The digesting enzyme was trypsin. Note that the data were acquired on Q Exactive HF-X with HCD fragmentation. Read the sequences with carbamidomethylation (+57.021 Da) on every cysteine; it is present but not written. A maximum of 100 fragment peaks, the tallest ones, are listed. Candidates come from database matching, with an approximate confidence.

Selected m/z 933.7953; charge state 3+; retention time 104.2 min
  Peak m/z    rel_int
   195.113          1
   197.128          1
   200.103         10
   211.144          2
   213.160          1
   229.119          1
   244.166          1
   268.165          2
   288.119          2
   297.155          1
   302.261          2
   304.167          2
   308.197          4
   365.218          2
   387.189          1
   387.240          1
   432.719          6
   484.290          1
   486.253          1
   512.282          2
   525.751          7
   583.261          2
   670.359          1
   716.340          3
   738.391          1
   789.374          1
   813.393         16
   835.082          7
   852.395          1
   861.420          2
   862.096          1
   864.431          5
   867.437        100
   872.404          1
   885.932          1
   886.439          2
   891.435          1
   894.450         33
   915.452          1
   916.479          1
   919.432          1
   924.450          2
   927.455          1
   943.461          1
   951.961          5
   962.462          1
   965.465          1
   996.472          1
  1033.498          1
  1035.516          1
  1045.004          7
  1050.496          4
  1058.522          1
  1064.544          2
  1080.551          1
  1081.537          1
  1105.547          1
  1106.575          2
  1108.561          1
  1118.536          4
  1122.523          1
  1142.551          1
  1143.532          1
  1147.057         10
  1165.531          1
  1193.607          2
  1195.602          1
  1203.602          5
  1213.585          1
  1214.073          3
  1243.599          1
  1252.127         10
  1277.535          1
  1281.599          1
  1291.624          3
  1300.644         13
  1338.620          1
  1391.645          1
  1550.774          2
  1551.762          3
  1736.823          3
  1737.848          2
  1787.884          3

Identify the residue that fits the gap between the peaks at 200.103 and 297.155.
The residue mass of proline (P) is 97.053, which matches the gap of 97.052.

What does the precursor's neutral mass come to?
2798.364 Da, obtained as 3 × (m/z − 1.00728).

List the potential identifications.
#1 AQPPLGFWDPLGLLEDADQERFER	confident

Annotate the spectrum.
200.10 is b2, 268.17 is int. PLG, 297.16 is b3, 308.20 is int. PPL, 365.22 is int. PPLG, 432.72 is y6^2+, 525.75 is y8^2+, 583.26 is y9^2+, 716.34 is int. PLGFWD, 789.37 is y13^2+, 835.08 is y21^3+, 864.43 is y6, 867.44 is y22^3+, 885.93 is y15-NH3^2+, 886.44 is y15-NH3^2+ isotope, 894.45 is y15^2+, 943.46 is y16-NH3^2+, 951.96 is y16^2+, 1045.00 is y17^2+, 1050.50 is y8, 1118.54 is y18^2+, 1147.06 is y19^2+, 1165.53 is y9, 1203.60 is y20^2+, 1243.60 is y21-NH3^2+, 1252.13 is y21^2+, 1277.54 is y10-NH3, 1291.62 is y22-H2O^2+, 1300.64 is y22^2+, 1787.88 is y15